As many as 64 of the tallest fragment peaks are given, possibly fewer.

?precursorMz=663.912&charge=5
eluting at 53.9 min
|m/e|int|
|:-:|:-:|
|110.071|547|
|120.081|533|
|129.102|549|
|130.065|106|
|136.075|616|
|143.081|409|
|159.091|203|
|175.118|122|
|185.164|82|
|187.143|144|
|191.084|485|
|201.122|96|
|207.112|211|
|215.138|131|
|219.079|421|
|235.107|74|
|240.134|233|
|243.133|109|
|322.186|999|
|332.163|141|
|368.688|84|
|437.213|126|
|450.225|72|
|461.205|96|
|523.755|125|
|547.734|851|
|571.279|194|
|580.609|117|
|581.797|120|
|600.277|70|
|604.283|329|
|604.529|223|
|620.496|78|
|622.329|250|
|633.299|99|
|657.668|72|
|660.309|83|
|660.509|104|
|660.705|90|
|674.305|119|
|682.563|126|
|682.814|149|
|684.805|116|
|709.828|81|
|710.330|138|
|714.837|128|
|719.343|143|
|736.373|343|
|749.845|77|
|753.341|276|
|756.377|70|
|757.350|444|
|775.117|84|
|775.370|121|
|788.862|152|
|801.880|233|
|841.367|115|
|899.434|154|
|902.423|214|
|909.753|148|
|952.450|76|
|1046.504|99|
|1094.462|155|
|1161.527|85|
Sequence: SMLEKPTDGREVVC(+57.02)HASAWDFYNGKDFR (99%)
PTMs: carbamidomethylation on C14 | Molecular formula: C145H215N41O45S2 | Intensity explained: 65% | Bonds covered: 18 of 27 | Protein match: Angiotensin-converting enzyme (ACE, P12821) | Taxon: Homo sapiens | Observed mass: 3314.524 Da | Residues whose order the peaks leave open: S1-M2, P6-D8, G9-C14, G24-K25
Peak labels: 110.071 (imm H), 120.081 (imm F), 136.075 (imm Y), 159.091 (imm W), 175.118 (y1), 191.084 (a2), 215.138 (LE-28 internal), 219.079 (b2), 243.133 (LE internal), 322.186 (y2), 332.163 (b3), 368.688 (y6(2+)), 437.213 (y3), 450.225 (y7(2+)), 461.205 (b4), 523.755 (y8(2+)), 580.609 (b15(3+)), 604.283 (b16(3+)), 622.329 (y5), 633.299 (b17(3+)), 660.309 (prec-18(5+)), 660.509 (prec-17(5+)), 660.705 (prec-17(5+) isotope), 674.305 (y10(2+)), 709.828 (y11(2+)), 710.330 (y11(2+) isotope), 719.343 (y6-17), 736.373 (y6), 753.341 (y12(2+)), 757.350 (b20(3+)), 788.862 (y13(2+)), 801.880 (b14(2+)), 899.434 (y7), 902.423 (b8), 909.753 (y23(3+)), 952.450 (y24(3+)), 1046.504 (y8), 1161.527 (y9)

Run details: This one is from Homo sapiens. Conditions of this sample: material: ejaculated spermatozoa. The protein sample was treated with trypsin for digestion. Frag. method: HCD.